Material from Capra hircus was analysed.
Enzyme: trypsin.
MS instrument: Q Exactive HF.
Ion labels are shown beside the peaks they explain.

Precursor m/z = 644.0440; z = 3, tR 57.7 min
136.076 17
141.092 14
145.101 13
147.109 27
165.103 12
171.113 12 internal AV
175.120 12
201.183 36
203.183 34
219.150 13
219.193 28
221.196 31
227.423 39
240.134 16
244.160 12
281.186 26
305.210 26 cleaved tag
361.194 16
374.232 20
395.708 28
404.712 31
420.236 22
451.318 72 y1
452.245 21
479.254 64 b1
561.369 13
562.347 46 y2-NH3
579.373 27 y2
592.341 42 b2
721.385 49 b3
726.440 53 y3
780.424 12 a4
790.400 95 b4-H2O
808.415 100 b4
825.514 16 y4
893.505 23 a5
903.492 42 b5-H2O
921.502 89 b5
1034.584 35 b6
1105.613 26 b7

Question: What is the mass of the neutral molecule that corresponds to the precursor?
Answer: Subtract 1.00728 from the m/z and multiply the result by 3: 1929.110 Da.

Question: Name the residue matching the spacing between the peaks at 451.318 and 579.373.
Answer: A residue mass of 128.059, that of glutamine (Q), matches the observed gap of 128.055.

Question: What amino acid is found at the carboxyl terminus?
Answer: K (lysine).

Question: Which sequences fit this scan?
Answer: [+304.2054]-C[+71.0371]IESLIAVFQK[+304.2054]
Confidence: strong
Other candidates: n/a